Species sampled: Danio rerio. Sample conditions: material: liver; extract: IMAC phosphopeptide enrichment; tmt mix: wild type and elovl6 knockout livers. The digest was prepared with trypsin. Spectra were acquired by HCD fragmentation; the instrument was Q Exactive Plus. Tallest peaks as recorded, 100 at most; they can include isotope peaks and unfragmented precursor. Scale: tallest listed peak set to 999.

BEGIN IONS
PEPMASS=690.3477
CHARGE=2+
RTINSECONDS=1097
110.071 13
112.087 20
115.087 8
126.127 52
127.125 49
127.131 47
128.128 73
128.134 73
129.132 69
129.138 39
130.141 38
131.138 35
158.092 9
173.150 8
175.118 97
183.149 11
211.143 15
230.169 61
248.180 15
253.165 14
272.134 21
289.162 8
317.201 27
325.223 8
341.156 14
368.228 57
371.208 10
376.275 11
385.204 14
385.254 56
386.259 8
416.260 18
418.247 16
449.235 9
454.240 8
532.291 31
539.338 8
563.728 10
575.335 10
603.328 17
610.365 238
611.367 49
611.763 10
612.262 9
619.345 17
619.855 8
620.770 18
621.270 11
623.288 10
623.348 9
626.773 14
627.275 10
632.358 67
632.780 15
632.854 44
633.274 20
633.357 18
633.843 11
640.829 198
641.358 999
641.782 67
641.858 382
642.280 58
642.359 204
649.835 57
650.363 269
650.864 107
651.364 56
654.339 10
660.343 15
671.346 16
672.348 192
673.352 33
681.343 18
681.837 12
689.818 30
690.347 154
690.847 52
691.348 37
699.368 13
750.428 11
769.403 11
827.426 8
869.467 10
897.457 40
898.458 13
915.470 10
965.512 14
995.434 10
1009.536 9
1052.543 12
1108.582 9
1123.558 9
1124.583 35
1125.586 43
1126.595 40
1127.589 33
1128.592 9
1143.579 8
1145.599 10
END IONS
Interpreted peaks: [(175.118, "y1"), (385.254, "y3"), (610.365, "y5"), (317.201, "b1"), (418.247, "b2"), (532.291, "b3"), (603.328, "b4"), (995.434, "b7"), (158.092, "y1-NH3"), (368.228, "y3-NH3"), (750.428, "y7-H3PO4"), (965.512, "y9-H3PO4"), (672.348, "b5-H3PO4"), (769.403, "b6-H3PO4"), (897.457, "b7-H3PO4"), (575.335, "a4"), (641.358, "precursor-H3PO4 2+"), (681.343, "precursor-H2O 2+"), (690.347, "precursor 2+"), (183.149, "internal PI-CO"), (211.143, "internal PI"), (112.087, "immonium R-NH3"), (230.169, "whole tag"), (126.127, "tag reporter"), (127.125, "tag reporter"), (127.131, "tag reporter"), (128.128, "tag reporter"), (128.134, "tag reporter"), (129.132, "tag reporter"), (129.138, "tag reporter"), (130.141, "tag reporter"), (131.138, "tag reporter"), (386.259, "y3 iso1"), (611.367, "y5 iso1"), (641.858, "precursor-H3PO4 2+ iso1"), (642.359, "precursor-H3PO4 2+ iso2"), (673.352, "b5-H3PO4 iso1"), (690.847, "precursor 2+ iso1"), (691.348, "precursor 2+ iso2"), (898.458, "b7-H3PO4 iso1")]
Top candidate: [TMT6plex]-STNAS[Phospho]PQPIR
Certainty: 99%
Also possible: none close
Modified residues: a TMT 6/10/11-plex tag on the N-terminus and phosphorylation on S5 | Calculated mass: 1378.6809 Da | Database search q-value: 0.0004 | Source protein: Sorbin and SH3 domain-containing protein 1 isoform X1 (sorbs1, A0AB32T8J5) | Species: Danio rerio | Stretches of unproven order: P6-Q7, P8-I9